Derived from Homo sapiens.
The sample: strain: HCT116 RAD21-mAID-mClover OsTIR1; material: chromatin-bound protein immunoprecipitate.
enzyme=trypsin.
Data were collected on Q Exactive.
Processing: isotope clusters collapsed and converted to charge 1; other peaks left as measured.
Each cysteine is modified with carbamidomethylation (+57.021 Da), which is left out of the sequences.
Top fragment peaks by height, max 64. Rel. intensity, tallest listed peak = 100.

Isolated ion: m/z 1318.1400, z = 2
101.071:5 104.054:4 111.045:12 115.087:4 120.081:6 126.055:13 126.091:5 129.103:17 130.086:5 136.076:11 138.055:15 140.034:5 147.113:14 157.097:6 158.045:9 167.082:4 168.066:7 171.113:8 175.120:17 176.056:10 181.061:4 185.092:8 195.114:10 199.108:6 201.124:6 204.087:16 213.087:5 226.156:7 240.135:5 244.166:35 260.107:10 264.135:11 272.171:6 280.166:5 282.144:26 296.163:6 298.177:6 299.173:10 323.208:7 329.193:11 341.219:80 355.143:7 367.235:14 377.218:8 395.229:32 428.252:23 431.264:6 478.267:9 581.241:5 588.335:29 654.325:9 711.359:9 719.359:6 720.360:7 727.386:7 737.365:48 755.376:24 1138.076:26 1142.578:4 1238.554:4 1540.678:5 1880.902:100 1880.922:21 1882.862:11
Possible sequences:
#1 MQTPPSLPPCPESAGAATTEALSPPK [0.90]
Error: -0.6 ppm
Matched intensity: 64%
Bonds covered: 7 of 25
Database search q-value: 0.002
Stretches of unproven order: M1-Q2, P4-L7, P8-L22
Peak labels:
101.071 5 Imm-Q
104.054 4 Imm-M
111.045 12 ?
115.087 4 ?
120.081 6 ?
126.055 13 ?
126.091 5 ?
129.103 17 y1-H2O
130.086 5 y1-NH3
136.076 11 ?
138.055 15 ?
140.034 5 ?
147.113 14 y1
157.097 6 PS-CO internal
158.045 9 ?
167.082 4 PS-H2O internal
168.066 7 ?
171.113 8 TP-CO internal
175.120 17 ?
176.056 10 ?
181.061 4 ?
185.092 8 PS internal
195.114 10 PP internal
199.108 6 TP internal
201.124 6 SL internal
204.087 16 ?
213.087 5 ?
226.156 7 y2-H2O
240.135 5 ?
244.166 35 y2
260.107 10 b2
264.135 11 PPS-H2O internal
272.171 6 ?
280.166 5 PSL-H2O internal
282.144 26 PPS internal
296.163 6 TPP internal
298.177 6 PSL internal
299.173 10 ?
323.208 7 y3-H2O
329.193 11 ?
341.219 80 y3
355.143 7 PPC internal
367.235 14 ?
377.218 8 ?
395.229 32 PPSL internal
428.252 23 y4
431.264 6 ?
478.267 9 ?
581.241 5 PPCPE internal
588.335 29 ?
654.325 9 ?
711.359 9 ?
719.359 6 ?
720.360 7 ?
727.386 7 a7
737.365 48 b7-H2O
755.376 24 b7
1138.076 26 y23++
1142.578 4 ?
1238.554 4 ?
1540.678 5 ?
1880.902 100 y19
1880.922 21 ?
1882.862 11 ?